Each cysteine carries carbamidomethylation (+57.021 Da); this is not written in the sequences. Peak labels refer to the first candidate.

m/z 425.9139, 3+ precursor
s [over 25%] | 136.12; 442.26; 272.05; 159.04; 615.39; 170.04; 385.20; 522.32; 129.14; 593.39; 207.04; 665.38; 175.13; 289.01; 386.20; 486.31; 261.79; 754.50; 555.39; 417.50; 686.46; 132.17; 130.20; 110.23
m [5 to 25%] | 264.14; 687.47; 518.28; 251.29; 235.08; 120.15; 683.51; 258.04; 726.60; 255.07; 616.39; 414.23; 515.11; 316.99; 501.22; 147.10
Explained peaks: 442.26 b4, 272.05 y2, 385.20 y3, 522.32 y4, 593.39 y5, 175.13 y1, 261.79 y4++, 754.50 b7, 555.39 b5, 110.23 immonium H, 683.51 b6, 255.07 y2-NH3, 414.23 a4
Peptide: VRADIQAHLPR
Confidence in the match: very high, 99%
PTMs: none
Monoisotopic mass: 1274.7208 Da
Share of listed intensity explained: 37%
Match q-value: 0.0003
Order not fixed by the main ion series: V1-D4

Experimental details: This sample is of Methylorubrum extorquens PA1 origin. Sample conditions: strain: PA1; material: bacterial cells. Peptides were generated by digestion with trypsin. Measured on Orbitrap Fusion (HCD). The fragment scans are low resolution (about ±0.5 m/z).